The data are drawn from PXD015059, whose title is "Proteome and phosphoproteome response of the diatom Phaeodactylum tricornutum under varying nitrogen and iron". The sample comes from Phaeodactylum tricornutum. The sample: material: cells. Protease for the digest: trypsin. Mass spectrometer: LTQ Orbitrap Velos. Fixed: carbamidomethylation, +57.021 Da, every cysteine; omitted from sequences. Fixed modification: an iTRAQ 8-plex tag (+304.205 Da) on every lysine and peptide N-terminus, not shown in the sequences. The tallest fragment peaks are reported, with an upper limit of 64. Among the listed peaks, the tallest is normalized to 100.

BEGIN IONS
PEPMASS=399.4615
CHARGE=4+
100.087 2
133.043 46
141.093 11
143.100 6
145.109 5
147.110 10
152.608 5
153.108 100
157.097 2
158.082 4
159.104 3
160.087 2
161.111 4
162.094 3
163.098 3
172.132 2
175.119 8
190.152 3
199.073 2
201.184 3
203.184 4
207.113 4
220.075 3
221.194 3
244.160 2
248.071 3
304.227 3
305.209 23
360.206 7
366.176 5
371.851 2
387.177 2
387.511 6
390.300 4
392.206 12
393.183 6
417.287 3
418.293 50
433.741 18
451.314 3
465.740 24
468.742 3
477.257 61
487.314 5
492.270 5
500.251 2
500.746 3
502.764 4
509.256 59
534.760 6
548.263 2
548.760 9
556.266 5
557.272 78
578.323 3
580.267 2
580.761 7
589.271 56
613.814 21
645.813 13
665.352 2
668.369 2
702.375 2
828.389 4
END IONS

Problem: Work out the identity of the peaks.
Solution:
m/z 175.119: y1 +R
m/z 556.266: y4 +PHM(ox)
m/z 392.206: y6^2+ +AR
m/z 465.740: y7^2+ +F
m/z 509.256: y8^2+ +S
m/z 589.271: y9^2+ +C
m/z 393.183: y9^3+
m/z 418.293: b1 +L
m/z 578.323: b2 +C
m/z 492.270: y4-CH4SO
m/z 360.206: y6-CH4SO^2+
m/z 433.741: y7-CH4SO^2+
m/z 477.257: y8-CH4SO^2+
m/z 500.251: y8-H2O^2+
m/z 500.746: y8-NH3^2+
m/z 557.272: y9-CH4SO^2+
m/z 580.267: y9-H2O^2+
m/z 580.761: y9-NH3^2+
m/z 390.300: a1
m/z 133.043: imm C(cam)

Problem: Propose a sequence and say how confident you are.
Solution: LCSFARPHM(ox)R
Match probability: 99%
Not ruled out: none close

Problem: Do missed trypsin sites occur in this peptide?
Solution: The peptide contains none.

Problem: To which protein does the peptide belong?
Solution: Nitrate/nitrite transporter (PTTT1_LOCUS48196, A0A8J9X9F9), residues 26 to 35 (other genes whose proteins hold it: 1).